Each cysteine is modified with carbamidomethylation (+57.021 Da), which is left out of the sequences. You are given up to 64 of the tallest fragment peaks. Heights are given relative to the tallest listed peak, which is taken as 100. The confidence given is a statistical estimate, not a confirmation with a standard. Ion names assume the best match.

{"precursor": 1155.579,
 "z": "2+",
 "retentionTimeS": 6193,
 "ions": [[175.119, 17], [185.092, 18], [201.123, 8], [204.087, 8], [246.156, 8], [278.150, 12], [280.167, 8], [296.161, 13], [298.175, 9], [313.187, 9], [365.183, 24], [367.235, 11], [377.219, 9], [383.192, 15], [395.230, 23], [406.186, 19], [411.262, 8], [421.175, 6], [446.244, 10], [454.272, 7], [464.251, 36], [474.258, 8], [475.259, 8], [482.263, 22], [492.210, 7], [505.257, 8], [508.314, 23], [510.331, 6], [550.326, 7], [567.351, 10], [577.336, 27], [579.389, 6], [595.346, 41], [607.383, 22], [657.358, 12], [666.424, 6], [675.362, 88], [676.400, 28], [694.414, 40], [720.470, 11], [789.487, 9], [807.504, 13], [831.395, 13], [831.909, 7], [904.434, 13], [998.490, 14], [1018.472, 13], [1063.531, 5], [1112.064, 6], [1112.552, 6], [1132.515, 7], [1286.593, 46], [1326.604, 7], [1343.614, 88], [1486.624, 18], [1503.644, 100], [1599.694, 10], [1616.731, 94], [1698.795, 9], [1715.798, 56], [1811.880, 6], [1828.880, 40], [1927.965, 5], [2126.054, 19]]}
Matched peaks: y1 at 175.12; y2 at 246.16; y3 at 406.19; y4 at 505.26; y6 at 675.36; y9 at 904.43; y10 at 1018.47; y11 at 1132.52; y13 at 1286.59; y14 at 1343.61; y15 at 1503.64; y16 at 1616.73; y17 at 1715.80; y18 at 1828.88; y19 at 1927.97; y21 at 2126.05; y21²⁺ at 1063.53; y22²⁺ at 1112.06; b2 at 185.09; b4 at 383.19; b5 at 482.26; b6 at 595.35; b7 at 694.41; b8 at 807.50; y15-NH3 at 1486.62; y16-NH3 at 1599.69; b4-H2O at 365.18; b5-H2O at 464.25; b6-H2O at 577.34; b7-H2O at 676.40; b8-H2O at 789.49; a6 at 567.35; a7 at 666.42; int(TV) at 201.12; int(PPT-H2O) at 278.15; int(PTV-H2O) at 280.17; int(PPT) at 296.16; int(PTV) at 298.18; int(PPTV) at 395.23; int(PTVL) at 411.26; int(PPTVL) at 508.31; int(PTVLV) at 510.33; int(PPTVLV) at 607.38
Hits:
- SPPTVLVICGPGNNGGDGLVCAR (fairly high)
Intensity explained: 86%
From protein: NAD(P)H-hydrate epimerase (Naxe, Q8K4Z3)
Species: Mus musculus
Order not shown by the fragments: P3-T4, P11-G12, G15-D17, G18-L19

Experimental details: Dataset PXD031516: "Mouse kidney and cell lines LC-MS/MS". Species sampled: Mus musculus. Sample details: genotype: wild type. The protease used was trypsin. The fragments were produced by HCD.